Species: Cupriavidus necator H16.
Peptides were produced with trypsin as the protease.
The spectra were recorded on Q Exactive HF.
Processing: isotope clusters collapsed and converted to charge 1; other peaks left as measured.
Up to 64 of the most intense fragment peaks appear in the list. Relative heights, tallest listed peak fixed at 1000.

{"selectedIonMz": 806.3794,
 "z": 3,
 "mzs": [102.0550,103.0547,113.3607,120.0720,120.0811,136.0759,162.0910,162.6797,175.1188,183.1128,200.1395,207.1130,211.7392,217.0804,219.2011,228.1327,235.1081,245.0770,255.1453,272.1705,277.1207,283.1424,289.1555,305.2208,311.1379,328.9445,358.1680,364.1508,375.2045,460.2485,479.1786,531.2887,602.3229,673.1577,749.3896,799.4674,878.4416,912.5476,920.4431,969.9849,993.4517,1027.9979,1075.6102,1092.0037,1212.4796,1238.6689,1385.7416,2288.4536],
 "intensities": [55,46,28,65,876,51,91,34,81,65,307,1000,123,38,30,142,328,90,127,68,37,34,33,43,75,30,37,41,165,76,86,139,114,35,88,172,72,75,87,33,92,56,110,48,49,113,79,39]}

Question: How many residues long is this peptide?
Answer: Residue count: 21.

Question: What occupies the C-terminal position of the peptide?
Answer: Arginine, written R.

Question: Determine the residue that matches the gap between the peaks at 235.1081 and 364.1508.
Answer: A difference of 129.0427 is observed; it matches glutamate (E), residue mass 129.0426.

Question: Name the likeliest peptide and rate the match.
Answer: SFEDVSEFRDVLDEFAASTPR, secure, 99%

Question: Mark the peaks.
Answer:
102.0550 → imm E
120.0811 → imm F
175.1188 → y1
207.1130 → a2
217.0804 → int SE
235.1081 → b2
245.0770 → int ED
255.1453 → y2-NH3
272.1705 → y2
277.1207 → int FE
364.1508 → b3
375.2045 → y7++
460.2485 → y4
479.1786 → b4
531.2887 → y5
602.3229 → y6
749.3896 → y7
878.4416 → y8
920.4431 → y16++
969.9849 → y17++
993.4517 → y9
1092.0037 → y19++

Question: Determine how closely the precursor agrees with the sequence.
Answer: From the calculated m/z, 806.3800, an error of -0.8 ppm follows.

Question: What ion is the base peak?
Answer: That's a2 at m/z 207.1130, in other words the first 2 residues (SF), charge 1+, minus CO.

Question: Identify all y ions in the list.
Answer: y1, y2, y4, y5, y6, y7, y8, y9, y16, y17 and y19.